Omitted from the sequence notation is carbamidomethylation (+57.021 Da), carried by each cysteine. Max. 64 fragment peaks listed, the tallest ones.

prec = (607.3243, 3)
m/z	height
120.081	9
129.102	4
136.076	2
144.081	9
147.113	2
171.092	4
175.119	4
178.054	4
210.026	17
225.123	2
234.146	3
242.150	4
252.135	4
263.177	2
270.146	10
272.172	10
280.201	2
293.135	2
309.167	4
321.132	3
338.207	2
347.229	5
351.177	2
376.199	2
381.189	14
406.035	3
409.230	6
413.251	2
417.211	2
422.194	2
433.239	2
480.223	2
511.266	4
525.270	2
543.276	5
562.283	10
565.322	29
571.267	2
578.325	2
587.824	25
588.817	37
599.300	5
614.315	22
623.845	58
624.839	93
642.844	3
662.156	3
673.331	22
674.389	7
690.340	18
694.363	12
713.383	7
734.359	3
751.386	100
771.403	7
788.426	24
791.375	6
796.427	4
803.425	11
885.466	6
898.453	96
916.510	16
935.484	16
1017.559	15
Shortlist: {"AKVDEAVTAFNNNVLSK": 0.90}
Modifications: none | Molecular formula: C79H130N22O27 | Explained intensity: 15% | Bond coverage: 9 of 16 | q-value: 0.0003 | Measured neutral mass: 1818.951 Da
Fragment ions:
ion	m/z
Imm-F	120.081
y1-H2O	129.102
y1	147.113
y2	234.146
y3	347.229
b5-H2O	525.270
b5	543.276
b6	614.315
y6	674.389
b7	713.383
y7-NH3	771.403
y7	788.426
b8-H2O	796.427
b9	885.466
y8	935.484

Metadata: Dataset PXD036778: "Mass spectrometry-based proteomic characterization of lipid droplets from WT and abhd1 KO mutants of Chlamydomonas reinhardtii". The material is from Chlamydomonas reinhardtii. Sample conditions: material: isolated lipid droplets; treatment: nitrogen starvation; genotype: wild type. Enzyme used for proteolysis: trypsin. Data acquired on Q Exactive HF.